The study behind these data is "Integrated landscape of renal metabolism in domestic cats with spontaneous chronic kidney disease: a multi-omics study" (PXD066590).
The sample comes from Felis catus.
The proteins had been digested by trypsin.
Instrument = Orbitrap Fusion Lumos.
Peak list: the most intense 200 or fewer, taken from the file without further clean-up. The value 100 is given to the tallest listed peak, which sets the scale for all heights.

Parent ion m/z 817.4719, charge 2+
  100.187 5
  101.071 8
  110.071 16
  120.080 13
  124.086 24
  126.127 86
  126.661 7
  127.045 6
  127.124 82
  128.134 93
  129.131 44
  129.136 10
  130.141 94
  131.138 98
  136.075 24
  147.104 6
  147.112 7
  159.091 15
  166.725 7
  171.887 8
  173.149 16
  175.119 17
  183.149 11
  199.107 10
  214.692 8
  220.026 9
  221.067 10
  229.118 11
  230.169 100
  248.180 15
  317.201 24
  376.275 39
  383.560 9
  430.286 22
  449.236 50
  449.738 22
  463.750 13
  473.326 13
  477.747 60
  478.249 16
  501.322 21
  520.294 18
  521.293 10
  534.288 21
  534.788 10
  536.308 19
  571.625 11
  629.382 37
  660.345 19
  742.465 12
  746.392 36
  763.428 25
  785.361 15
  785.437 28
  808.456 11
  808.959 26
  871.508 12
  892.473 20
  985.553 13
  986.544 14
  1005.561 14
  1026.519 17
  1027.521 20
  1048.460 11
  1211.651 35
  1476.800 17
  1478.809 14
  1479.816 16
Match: [+229.1629]-SLAQLENLC[+57.0215]K[+229.1629], probability 99%
Monoisotopic mass: 1632.9275 Da
Precursor mass error: +1.1 ppm
Intensity explained: 56%
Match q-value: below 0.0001
Organism: Felis catus
Observed mass: 1632.929 Da
Order not fixed by the main ion series: none
Annotated peaks:
101.071	Q immonium
126.127	reporter ion
127.124	reporter ion
128.134	reporter ion
129.131	reporter ion
129.136	reporter ion
130.141	reporter ion
131.138	reporter ion
230.169	whole tag
317.201	b_1
376.275	y_1
430.286	b_2
473.326	a_3
501.322	b_3
536.308	y_2
629.382	b_4
742.465	b_5
763.428	y_4
808.456	prec-H2O++
808.959	prec-NH3++
871.508	b_6
892.473	y_5
985.553	b_7
1005.561	y_6